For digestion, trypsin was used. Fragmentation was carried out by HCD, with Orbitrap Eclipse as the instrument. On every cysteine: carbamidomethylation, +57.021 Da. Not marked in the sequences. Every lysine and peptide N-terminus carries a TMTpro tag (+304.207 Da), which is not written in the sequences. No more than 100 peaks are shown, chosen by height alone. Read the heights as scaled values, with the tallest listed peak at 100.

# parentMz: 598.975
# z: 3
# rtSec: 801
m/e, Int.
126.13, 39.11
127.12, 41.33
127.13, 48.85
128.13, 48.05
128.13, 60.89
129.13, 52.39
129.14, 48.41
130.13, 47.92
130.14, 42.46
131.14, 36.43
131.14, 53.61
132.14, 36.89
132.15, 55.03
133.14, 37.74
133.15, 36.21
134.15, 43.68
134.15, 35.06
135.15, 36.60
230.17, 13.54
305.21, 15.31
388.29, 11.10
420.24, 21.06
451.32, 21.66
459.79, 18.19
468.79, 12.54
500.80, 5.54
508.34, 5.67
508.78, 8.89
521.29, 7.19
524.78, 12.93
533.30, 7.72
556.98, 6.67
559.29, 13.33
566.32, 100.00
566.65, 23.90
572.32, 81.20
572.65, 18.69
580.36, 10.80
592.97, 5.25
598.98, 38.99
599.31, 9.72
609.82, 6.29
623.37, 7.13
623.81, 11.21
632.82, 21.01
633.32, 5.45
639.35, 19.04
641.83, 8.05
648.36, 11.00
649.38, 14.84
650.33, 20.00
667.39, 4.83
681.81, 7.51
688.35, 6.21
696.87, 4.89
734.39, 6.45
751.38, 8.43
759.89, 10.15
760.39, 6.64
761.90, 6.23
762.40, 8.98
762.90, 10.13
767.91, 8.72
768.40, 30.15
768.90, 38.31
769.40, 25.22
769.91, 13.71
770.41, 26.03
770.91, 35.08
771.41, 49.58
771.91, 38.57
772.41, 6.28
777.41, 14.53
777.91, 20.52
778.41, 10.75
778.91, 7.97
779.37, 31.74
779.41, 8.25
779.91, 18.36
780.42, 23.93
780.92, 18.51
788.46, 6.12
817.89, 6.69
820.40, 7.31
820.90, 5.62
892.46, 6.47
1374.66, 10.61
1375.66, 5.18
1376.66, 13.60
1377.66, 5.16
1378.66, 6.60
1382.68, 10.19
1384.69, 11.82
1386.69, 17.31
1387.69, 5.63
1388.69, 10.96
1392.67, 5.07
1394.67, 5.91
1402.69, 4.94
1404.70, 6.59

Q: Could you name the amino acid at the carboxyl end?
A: That is lysine (K).

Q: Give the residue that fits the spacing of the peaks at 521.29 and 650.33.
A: The match is glutamate (E): gap 129.04, residue mass 129.04.

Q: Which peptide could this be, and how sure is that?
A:
1. DTEELRS[Phospho]EK, 0.99

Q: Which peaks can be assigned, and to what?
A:
- 126.13: tag reporter
- 127.12: tag reporter
- 127.13: tag reporter
- 128.13: tag reporter
- 128.13: tag reporter
- 129.13: tag reporter
- 129.14: tag reporter
- 130.13: tag reporter
- 130.14: tag reporter
- 131.14: tag reporter
- 131.14: tag reporter
- 132.14: tag reporter
- 132.15: tag reporter
- 133.14: tag reporter
- 133.15: tag reporter
- 134.15: tag reporter
- 134.15: tag reporter
- 135.15: tag reporter
- 305.21: intact tag
- 420.24: b1
- 451.32: y1
- 459.79: y5-H3PO4 2+
- 508.78: y5 2+
- 521.29: b2
- 524.78: b6 2+
- 559.29: b7-H3PO4 2+
- 566.32: parent-H3PO4 3+
- 566.65: parent-H3PO4 3+ isotope
- 580.36: y2
- 592.97: parent-H2O 3+
- 598.98: parent 3+
- 599.31: parent 3+ isotope
- 623.81: b8-H3PO4 2+
- 639.35: y8-H3PO4 2+
- 649.38: y3-H3PO4
- 650.33: b3
- 688.35: y8 2+
- 751.38: a4
- 779.37: b4
- 892.46: b5

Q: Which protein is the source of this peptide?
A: Serine/threonine-protein kinase MRCK alpha (CDC42BPA, Q5VT25), residues 934 to 942.